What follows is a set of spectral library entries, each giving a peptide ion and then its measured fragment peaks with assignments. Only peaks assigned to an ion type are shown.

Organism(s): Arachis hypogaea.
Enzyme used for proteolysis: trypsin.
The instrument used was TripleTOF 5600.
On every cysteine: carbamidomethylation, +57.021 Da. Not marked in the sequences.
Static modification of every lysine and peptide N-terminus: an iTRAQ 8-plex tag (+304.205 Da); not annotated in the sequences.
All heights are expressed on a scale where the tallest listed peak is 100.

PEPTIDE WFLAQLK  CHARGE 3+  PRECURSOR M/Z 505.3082
159.091 17 immonium W
451.327 58 y1
463.295 17 a1
491.287 38 b1
564.398 45 y2
610.355 32 a2
638.362 100 b2
675.437 14 y3-NH3
723.439 13 a3
751.452 22 b3
950.540 17 b5
Est. probability: 0.95

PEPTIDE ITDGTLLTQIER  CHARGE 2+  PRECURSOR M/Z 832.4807
175.119 3 y1
390.302 1 a1
418.293 7 b1
634.368 5 b3
646.363 1 y5
905.540 1 b6
1030.582 6 y9
1145.630 1 y10
1246.684 11 y11
1247.713 1 b9
1360.780 3 b10
1663.950 100 p
Est. probability: 0.99

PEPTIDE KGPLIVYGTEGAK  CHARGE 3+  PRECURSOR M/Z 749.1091
136.075 17 immonium Y
268.164 25 int(GPL)
305.213 57 whole tag
369.256 66 b1^2+
397.771 36 b2^2+
451.316 78 y1
502.845 68 b4^2+
522.347 17 y2
559.374 100 b5^2+
579.379 69 y3
708.412 42 y4
737.504 51 b1
760.470 15 b9-H2O^2+
866.475 72 y6
1004.649 89 b4
1029.523 26 y7
1128.618 22 y8
1188.817 26 a6
1216.817 57 b6
Est. probability: 0.99

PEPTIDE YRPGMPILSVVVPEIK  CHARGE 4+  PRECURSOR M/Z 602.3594
136.077 9 immonium Y
451.317 55 y1
468.279 5 b1
503.773 33 b6^2+
564.393 25 y2
607.355 6 b2-NH3
624.380 6 b2
693.420 5 a3
693.443 10 y3
778.444 5 b4
790.499 29 y4
909.486 24 b5
1119.621 9 b7
1232.706 41 b8
1301.726 100 b9-H2O
1319.743 6 b9
1400.795 31 b10-H2O
1418.805 16 b10
1517.867 7 b11
Est. probability: 0.99